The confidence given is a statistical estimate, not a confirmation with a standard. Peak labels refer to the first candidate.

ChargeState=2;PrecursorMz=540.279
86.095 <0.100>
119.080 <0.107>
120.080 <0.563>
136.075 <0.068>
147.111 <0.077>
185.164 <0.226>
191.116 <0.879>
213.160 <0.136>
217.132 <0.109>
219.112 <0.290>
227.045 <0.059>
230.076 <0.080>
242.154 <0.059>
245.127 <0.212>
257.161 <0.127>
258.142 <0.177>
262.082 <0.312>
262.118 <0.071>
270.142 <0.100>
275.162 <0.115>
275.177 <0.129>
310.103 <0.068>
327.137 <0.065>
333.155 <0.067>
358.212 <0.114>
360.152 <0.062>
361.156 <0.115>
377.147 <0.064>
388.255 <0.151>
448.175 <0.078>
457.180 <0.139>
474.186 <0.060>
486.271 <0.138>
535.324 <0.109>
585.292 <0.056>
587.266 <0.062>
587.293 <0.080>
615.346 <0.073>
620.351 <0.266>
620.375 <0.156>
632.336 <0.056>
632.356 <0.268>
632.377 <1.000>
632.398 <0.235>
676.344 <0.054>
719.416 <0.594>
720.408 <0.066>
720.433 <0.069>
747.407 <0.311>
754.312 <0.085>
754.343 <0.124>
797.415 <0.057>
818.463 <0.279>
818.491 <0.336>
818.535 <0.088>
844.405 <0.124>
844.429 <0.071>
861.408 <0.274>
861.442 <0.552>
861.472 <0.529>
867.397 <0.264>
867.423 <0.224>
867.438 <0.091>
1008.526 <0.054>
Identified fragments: y1 +K at 147.111, y2 +Q at 275.177, y3 +I at 388.255, y4 +F at 535.324, y5 +P at 632.377, y6 +D at 747.407, y7 +N at 861.442, y8 +F at 1008.526, b2 +AF at 219.112, b3 +N at 333.155, b4 +D at 448.175, y2-H2O at 257.161, y2-NH3 at 258.142, y5-NH3 at 615.346, y7-NH3 at 844.429, a2 at 191.116, internal PFI at 358.212, internal DPF at 360.152, internal FND at 377.147, internal PFIQ at 486.271, immonium L/I at 86.095, immonium F at 120.080
First choice: AFNDPFIQK (high)
Modified residues: none
Matched intensity: 44%
Cleavages seen: 8 of 8
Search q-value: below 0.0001
Species: Homo sapiens
Measured neutral mass: 1078.543 Da

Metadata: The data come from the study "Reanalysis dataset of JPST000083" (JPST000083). The sample originates from Homo sapiens. The sample: strain: 414C2 induced pluripotent stem cell line; material: cells. Proteolysis: trypsin. The experiment used TripleTOF 5600 as its mass spectrometer.